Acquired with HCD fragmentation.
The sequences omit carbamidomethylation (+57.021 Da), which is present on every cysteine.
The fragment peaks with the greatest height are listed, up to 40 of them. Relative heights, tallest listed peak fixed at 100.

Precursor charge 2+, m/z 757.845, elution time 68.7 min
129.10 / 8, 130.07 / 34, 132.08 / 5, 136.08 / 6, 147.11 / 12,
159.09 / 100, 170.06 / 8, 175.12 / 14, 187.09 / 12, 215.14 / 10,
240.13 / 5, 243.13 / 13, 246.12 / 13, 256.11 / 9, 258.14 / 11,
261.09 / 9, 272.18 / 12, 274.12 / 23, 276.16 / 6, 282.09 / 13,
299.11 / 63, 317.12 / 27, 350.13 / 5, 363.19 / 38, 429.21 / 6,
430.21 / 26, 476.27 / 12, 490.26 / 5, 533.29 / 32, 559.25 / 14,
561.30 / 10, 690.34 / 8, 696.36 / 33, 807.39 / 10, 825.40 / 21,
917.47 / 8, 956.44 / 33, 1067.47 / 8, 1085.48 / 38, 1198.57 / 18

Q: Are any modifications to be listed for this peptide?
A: Yes. What should be reported: carbamylation on the N-terminus.

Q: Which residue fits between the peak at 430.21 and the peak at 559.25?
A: gap=129.04; residue=glutamate (E); residue mass=129.04

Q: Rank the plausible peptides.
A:
  [Carbamyl]-SWLEMEYGLSEK - near certain, 99%

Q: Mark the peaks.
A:
* 129.10 = y1-H2O
* 136.08 = Imm-Y
* 147.11 = y1
* 159.09 = Imm-W
* 215.14 = int LE-CO
* 243.13 = int LE
* 258.14 = y2-H2O
* 261.09 = int EM
* 276.16 = y2
* 299.11 = b2-H2O
* 317.12 = b2
* 350.13 = int EYG
* 363.19 = y3
* 429.21 = int WLE
* 430.21 = b3
* 476.27 = y4
* 533.29 = y5
* 559.25 = b4
* 696.36 = y6
* 807.39 = y7-H2O
* 825.40 = y7
* 956.44 = y8
* 1067.47 = y9-H2O
* 1085.48 = y9
* 1198.57 = y10

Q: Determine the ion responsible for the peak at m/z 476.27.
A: Identity of m/z 476.27: y4 - the last 4 residues (LSEK), charge 1+.

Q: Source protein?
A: Peptidyl-prolyl cis-trans isomerase FKBP5 (FKBP5, Q13451), residues 296 to 307.

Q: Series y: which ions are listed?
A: y1, y2, y3, y4, y5, y6, y7, y8, y9 and y10.